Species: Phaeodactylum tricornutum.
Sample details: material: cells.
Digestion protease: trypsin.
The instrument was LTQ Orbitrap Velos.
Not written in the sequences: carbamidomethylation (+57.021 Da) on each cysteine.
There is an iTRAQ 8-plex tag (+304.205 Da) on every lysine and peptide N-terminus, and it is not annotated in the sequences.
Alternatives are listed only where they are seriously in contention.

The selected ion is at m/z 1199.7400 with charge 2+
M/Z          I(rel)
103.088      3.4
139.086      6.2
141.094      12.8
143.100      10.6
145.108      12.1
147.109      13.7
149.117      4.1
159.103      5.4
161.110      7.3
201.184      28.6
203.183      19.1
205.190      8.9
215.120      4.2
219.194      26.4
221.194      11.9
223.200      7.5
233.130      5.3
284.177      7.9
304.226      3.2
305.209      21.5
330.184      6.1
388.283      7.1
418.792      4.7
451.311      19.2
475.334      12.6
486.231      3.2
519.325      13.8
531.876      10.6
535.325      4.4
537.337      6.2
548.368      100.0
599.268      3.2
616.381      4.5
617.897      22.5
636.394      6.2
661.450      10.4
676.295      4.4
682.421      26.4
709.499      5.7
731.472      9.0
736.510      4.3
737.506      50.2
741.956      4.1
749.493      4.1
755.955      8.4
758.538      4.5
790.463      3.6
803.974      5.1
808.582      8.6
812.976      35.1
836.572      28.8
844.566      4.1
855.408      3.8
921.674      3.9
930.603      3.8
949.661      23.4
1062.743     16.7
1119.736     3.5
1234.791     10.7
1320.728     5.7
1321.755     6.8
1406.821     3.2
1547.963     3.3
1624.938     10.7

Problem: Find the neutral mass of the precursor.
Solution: 2397.465 Da, found by subtracting 1.00728 from the m/z and multiplying the difference by 2.

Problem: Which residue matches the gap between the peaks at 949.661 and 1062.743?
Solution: A residue mass of 113.084, that of leucine or isoleucine (L/I), matches the observed gap of 113.082.

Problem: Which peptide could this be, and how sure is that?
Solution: {"KVLIGDEFNLLPK": 0.99}

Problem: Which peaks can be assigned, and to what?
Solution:
mz,ion
548.368,y2
737.506,b1
812.976,b9(2+)
836.572,b2
682.421,b7(2+)
949.661,b3
617.897,b6(2+)
305.209,cleaved tag
451.311,y1
1062.743,b4
1624.938,b9
1234.791,b6
661.450,y3
808.582,a2
755.955,b8(2+)
803.974,b9-18(2+)
921.674,a3

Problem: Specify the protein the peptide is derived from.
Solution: Heat shock protein 90 (PTTT1_LOCUS36965, A0A8J9SS28), residues 363 to 375.

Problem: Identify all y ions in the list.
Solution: y1, y2 and y3.

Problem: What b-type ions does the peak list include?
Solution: b1, b2, b3, b4, b6, b7, b8 and b9.